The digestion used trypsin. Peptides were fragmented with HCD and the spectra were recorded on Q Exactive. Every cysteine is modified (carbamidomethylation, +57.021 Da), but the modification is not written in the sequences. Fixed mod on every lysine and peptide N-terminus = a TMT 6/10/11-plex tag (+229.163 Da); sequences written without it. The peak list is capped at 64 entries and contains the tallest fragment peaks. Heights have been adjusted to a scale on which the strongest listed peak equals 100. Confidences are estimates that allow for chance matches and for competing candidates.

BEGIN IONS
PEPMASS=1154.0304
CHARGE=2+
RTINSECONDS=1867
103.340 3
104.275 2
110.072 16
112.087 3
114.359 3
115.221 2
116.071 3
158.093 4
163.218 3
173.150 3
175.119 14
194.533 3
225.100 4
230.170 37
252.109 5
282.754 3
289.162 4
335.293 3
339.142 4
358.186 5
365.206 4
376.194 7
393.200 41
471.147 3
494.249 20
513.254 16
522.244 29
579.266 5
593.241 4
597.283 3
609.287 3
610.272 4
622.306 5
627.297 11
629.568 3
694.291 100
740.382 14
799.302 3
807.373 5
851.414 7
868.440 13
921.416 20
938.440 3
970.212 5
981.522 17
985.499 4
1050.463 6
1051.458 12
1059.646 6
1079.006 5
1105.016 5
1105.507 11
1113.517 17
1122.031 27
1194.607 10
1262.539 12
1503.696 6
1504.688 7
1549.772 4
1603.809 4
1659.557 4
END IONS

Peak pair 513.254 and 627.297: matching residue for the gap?
The separation is 114.043, consistent with asparagine (N) at residue mass 114.043.

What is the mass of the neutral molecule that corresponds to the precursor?
Neutral mass: 2306.046 Da; formula: (m/z − 1.00728) × 2.

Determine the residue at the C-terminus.
Arginine (R)

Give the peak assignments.
175.119 y1 +R, 289.162 y2 +N, 376.194 y3 +S, 513.254 y4 +H, 627.297 y5 +N, 740.382 y6 +L, 868.440 y7 +Q, 981.522 y8 +I, 393.200 b1 +M[Dioxidation], 522.244 b2 +E, 579.266 b3 +G, 694.291 b4 +D, 807.373 b5 +L, 921.416 b6 +N, 1050.463 b7 +E, 158.093 y1-NH3, 358.186 y3-H2O, 609.287 y5-H2O, 610.272 y5-NH3, 851.414 y7-NH3, 1549.772 y13-CH4SO, 1262.539 b9-CH4SO, 365.206 a1, 494.249 a2, 1122.031 p-CH4SO++, 225.100 internal-HS, 252.109 internal-NH, 339.142 internal-NHS, 110.072 Imm-H, 112.087 Imm-R-NH3, 230.170 cleaved tag

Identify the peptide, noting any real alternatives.
M[Dioxidation]EGDLNEM[Oxidation]EIQLNHSNR [fairly confident, 90%]

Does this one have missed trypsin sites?
No site was missed.

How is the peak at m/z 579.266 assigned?
The ion b3 accounts for m/z 579.266: the first 3 residues (MEG), charge 1+.

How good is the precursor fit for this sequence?
The computed m/z is 1154.0308; the error is therefore -0.3 ppm.

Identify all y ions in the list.
y1, y2, y3, y4, y5, y6, y7 and y8.